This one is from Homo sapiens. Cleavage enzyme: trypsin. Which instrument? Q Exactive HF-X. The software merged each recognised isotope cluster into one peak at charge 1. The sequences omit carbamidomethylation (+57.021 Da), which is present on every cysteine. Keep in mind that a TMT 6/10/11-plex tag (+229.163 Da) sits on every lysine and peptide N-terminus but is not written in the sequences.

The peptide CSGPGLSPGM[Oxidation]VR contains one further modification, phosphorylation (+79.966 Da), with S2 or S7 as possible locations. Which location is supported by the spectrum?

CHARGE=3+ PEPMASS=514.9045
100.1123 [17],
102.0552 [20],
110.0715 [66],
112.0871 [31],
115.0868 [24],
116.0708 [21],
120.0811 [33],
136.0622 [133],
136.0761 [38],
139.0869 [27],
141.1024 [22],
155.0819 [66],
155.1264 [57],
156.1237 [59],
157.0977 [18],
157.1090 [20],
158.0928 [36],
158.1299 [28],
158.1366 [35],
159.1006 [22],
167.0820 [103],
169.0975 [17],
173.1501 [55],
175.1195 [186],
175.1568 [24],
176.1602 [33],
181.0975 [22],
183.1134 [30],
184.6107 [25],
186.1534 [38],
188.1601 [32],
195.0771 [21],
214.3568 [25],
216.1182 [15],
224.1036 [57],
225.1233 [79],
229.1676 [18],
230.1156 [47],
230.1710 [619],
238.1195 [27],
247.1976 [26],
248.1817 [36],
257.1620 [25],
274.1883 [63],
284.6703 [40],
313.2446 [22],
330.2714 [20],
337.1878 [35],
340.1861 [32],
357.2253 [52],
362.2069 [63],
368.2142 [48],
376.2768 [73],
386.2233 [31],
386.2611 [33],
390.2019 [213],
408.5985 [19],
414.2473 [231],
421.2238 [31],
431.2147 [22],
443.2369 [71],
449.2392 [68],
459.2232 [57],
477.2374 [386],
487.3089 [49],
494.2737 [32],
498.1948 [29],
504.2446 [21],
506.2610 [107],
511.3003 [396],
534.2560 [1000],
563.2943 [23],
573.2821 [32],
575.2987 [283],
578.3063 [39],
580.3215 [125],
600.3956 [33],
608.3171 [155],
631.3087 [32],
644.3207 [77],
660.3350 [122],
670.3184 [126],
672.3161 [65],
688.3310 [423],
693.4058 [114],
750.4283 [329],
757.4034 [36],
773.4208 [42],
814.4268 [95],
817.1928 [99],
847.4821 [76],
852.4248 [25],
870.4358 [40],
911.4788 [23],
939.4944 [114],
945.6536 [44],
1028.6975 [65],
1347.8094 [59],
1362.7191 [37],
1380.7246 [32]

The site is S7: CSGPGLS[Phospho]PGM[Oxidation]VR. Supporting ion data: b2 at 477.2374, b3 at 534.2560 and b5 at 688.3310. Fit: S7, not S2.

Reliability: 0.99
Interpreted peaks:
175.1195 y1
274.1883 y2
421.2238 y3
575.2987 y5
390.2019 b1
477.2374 b2
534.2560 b3
631.3087 b4
688.3310 b5
157.1090 y1-H2O
158.0928 y1-NH3
257.1620 y2-NH3
357.2253 y3-CH4SO
414.2473 y4-CH4SO
511.3003 y5-CH4SO
644.3207 y6-H3PO4
757.4034 y7-H3PO4
814.4268 y8-H3PO4
911.4788 y9-H3PO4
459.2232 b2-H2O
670.3184 b5-H2O
870.4358 b7-H3PO4
362.2069 a1
449.2392 a2
506.2610 a3
660.3350 a5
155.0819 int. GP
112.0871 immonium R-NH3
230.1710 tag ion